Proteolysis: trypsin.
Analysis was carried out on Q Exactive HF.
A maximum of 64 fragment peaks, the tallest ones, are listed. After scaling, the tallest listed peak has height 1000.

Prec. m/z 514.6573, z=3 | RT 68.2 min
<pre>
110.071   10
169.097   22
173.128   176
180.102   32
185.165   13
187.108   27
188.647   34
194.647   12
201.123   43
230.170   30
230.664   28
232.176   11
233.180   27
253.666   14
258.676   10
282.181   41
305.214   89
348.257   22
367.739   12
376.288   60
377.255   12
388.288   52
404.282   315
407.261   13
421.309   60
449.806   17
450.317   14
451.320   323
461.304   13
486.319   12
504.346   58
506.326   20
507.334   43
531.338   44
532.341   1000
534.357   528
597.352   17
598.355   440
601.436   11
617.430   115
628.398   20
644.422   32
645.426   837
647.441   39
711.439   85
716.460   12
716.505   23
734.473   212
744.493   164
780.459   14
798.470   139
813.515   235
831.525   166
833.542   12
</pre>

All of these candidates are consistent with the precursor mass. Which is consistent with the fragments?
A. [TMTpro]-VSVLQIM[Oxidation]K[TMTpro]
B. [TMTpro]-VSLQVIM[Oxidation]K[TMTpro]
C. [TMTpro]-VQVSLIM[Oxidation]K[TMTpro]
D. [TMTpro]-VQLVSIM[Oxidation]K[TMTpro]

Answer: D
Matches among the b and y ions: 5 for A, 5 for B, 6 for C and 9 for D.

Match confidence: 0.99
Assigned peaks:
ion	m/z
y1	451.320
y2	598.355
y3	711.439
y4	798.470
b1	404.282
b2	532.341
b3	645.426
b4	744.493
b5	831.525
y2-CH4SO	534.357
y3-CH4SO	647.441
y4-CH4SO	734.473
y4-H2O	780.459
y5-CH4SO	833.542
b3-NH3	628.398
b5-H2O	813.515
a1	376.288
a2	504.346
a3	617.430
int(VS-H2O)	169.097
int(SI-CO)	173.128
int(VS)	187.108
int(SI)	201.123
intact tag	305.214